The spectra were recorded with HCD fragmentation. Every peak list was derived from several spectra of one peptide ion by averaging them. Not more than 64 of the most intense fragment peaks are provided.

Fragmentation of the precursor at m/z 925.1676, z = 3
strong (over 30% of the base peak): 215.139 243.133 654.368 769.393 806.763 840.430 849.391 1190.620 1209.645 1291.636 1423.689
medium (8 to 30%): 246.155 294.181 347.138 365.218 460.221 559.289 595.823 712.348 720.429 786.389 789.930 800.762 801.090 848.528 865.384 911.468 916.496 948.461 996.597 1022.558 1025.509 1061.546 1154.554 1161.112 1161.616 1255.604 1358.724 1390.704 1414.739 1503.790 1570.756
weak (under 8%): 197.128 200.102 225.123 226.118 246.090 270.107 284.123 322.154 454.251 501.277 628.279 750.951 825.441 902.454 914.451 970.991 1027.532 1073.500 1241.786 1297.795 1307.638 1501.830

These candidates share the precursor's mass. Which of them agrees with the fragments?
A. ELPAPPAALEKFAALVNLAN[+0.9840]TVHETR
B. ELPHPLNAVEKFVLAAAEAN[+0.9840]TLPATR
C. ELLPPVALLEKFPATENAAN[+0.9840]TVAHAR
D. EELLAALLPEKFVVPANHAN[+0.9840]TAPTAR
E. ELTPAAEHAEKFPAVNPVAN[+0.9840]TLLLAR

Choice C, ELLPPVALLEKFPATENAAN[+0.9840]TVAHAR. Looking at matched b and y ions, we get 1 for A, 1 for B, 19 for C, 1 for D and 4 for E.

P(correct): 99%
Identified fragments: 197.13 -> PV internal, 215.14 -> a2, 225.12 -> b2-H2O, 243.13 -> b2, 246.16 -> y2, 294.18 -> PPV internal, 365.22 -> PPVA internal, 454.25 -> y4, 654.37 -> y6, 712.35 -> y14++, 720.43 -> b7, 769.39 -> y7, 806.76 -> y23+++, 840.43 -> y8, 911.47 -> y9, 914.45 -> y17++, 970.99 -> y18++, 1025.51 -> y10, 1027.53 -> y19++, 1154.55 -> y11, 1161.11 -> y22++, 1161.62 -> y22++ M+1, 1209.65 -> y23++, 1255.60 -> y12, 1423.69 -> y14, 1570.76 -> y15